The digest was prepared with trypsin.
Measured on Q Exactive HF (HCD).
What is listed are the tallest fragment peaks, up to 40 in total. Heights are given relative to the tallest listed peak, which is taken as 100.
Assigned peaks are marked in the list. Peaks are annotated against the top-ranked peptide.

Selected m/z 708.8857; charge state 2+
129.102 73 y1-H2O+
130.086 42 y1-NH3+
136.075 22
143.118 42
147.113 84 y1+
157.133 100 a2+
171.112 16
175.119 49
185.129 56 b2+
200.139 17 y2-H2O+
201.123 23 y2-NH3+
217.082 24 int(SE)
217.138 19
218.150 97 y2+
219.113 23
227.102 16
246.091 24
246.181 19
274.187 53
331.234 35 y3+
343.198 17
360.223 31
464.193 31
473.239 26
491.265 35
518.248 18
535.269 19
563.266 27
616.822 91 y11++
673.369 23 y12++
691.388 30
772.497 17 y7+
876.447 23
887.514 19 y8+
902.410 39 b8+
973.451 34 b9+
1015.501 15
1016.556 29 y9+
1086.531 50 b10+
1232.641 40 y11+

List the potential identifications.
- ALSEEDKEALIAK	99%

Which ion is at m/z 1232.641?
Identity of m/z 1232.641: y11+ - the last 11 residues (SEEDKEALIAK), charge 1+.